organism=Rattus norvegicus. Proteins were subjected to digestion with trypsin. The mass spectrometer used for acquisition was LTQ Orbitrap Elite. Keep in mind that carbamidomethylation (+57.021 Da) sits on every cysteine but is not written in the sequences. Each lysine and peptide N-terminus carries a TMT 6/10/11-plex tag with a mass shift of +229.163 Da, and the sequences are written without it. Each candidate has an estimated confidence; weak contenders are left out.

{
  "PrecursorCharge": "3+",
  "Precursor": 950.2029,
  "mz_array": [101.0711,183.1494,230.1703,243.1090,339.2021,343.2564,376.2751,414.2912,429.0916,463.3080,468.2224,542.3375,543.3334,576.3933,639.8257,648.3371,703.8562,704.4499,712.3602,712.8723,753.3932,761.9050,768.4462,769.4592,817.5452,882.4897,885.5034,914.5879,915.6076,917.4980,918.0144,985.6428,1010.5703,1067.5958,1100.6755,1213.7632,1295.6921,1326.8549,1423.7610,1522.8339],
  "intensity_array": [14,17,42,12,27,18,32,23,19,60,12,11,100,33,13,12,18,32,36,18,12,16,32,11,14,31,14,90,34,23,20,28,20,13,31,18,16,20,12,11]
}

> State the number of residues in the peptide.
22 residues.

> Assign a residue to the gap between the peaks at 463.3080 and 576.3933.
The spacing of 113.0853 matches leucine or isoleucine (L/I), whose residue mass is 113.0841.

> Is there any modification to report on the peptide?
The answer is no.

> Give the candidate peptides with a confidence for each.
LAEPQNQGNNQVLLDAPIQLSK
Reliability: high, 99%

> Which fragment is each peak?
376.2751,y1
463.3080,y2
576.3933,y3
704.4499,y4
914.5879,y6
343.2564,b1
414.2912,b2
543.3334,b3
768.4462,b5
882.4897,b6
243.1090,internal-QN
339.2021,internal-PIQ
468.2224,internal-PQNQ
101.0711,immonium Q
230.1703,whole tag

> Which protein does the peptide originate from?
ATP-binding cassette sub-family F member 3 (Abcf3, Q66H39), residues 74 to 95.

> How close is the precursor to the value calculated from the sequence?
Theory gives m/z 950.2026; the error is then +0.3 ppm.

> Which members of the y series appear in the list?
y1, y2, y3, y4 and y6.